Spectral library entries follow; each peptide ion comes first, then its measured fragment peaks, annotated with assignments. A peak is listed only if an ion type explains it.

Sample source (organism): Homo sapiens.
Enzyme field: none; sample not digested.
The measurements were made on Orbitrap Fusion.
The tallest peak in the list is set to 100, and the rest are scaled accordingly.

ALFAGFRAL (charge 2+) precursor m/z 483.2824
* 86.096:19 = L/I immonium
* 112.087:1 = R-NH3 immonium
* 120.081:35 = F immonium
* 132.102:2 = y1+
* 157.133:24 = a2+
* 177.102:3 = int GF-CO
* 185.129:17 = b2+
* 191.118:5 = int FA-CO
* 203.139:1 = y2+
* 205.097:1 = int GF
* 219.113:5 = int FA
* 276.134:2 = int FAG
* 332.197:9 = b3+
* 342.214:1 = y3-NH3+
* 359.241:2 = y3+
* 361.198:2 = int GFR
* 375.240:1 = a4+
* 403.234:6 = b4+
* 432.235:1 = int AGFR
* 506.310:5 = y4+
* 563.330:52 = y5+
* 634.367:49 = y6+
* 763.424:2 = b7+
* 781.435:100 = y7+
* 834.459:2 = b8+
Match confidence: 99%

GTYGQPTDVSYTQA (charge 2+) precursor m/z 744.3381
* 101.070:6 = Q immonium
* 136.075:47 = Y immonium
* 201.086:14 = y2-NH3+
* 218.113:16 = y2+
* 230.113:14 = int TQ
* 304.129:10 = b3-H2O+
* 314.134:18 = int PTD
* 319.161:15 = y3+
* 349.151:9 = int YGQ
* 379.160:6 = b4+
* 413.203:8 = int PTDV
* 482.224:9 = y4+
* 489.209:14 = b5-H2O+
* 490.194:7 = b5-NH3+
* 507.220:58 = b5+
* 569.256:25 = y5+
* 705.320:7 = b7+
* 820.345:8 = b8+
* 901.404:12 = b9-H2O+
* 919.415:39 = b9+
* 963.442:6 = y9-H2O+
* 964.427:7 = y9-NH3+
* 981.452:100 = y9+
* 988.435:7 = b10-H2O+
* 1006.447:16 = b10+
* 1151.497:12 = b11-H2O+
* 1169.510:29 = b11+
* 1252.544:24 = b12-H2O+
* 1270.558:39 = b12+
* 1380.605:22 = b13-H2O+
* 1398.616:19 = b13+
* 1487.657:42 = p+
Match confidence: 99%